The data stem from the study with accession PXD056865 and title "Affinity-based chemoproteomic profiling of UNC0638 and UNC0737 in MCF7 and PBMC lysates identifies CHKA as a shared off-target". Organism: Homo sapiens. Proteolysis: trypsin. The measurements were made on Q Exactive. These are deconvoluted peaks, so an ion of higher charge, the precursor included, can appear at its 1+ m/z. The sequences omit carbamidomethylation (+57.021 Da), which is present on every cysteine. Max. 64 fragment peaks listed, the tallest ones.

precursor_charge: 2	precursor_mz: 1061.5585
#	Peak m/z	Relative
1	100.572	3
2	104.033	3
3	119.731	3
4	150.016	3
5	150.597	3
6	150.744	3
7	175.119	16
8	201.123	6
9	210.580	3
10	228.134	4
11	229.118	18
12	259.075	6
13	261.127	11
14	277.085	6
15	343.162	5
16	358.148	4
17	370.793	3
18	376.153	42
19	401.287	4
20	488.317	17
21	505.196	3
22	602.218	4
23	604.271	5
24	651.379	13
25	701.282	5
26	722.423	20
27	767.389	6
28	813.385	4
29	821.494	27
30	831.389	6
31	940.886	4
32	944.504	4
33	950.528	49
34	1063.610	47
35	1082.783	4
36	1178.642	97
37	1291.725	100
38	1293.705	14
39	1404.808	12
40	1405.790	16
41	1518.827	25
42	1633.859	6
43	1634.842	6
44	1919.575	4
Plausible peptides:
1. VEM[Oxidation]LDNLLDIEVAYSLLR (0.99)
Mods: oxidation on M3; Elemental formula: C94H156N22O31S; Monoisotopic mass: 2121.1028 Da; Error: -0.1 ppm; Cleavages seen: 15 of 17; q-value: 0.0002; Protein's organism: Homo sapiens; Precursor neutral mass: 2121.102 Da; Order taken from the database: V1-E2
Annotated peaks: 175.119 = y1, 201.123 = a2, 228.134 = int NL, 229.118 = b2, 259.075 = int EM[Oxidation]-H2O, 261.127 = int M[Oxidation]L, 277.085 = int EM[Oxidation], 343.162 = int LDN, 358.148 = b3-H2O, 376.153 = b3, 401.287 = y3, 488.317 = y4, 505.196 = int EM[Oxidation]LD, 604.271 = b5, 651.379 = y5, 701.282 = b6-NH3, 722.423 = y6, 767.389 = b7-CH4SO, 813.385 = b7-H2O, 821.494 = y7, 831.389 = b7, 950.528 = y8, 1063.610 = y9, 1178.642 = y10, 1291.725 = y11, 1404.808 = y12, 1518.827 = y13, 1633.859 = y14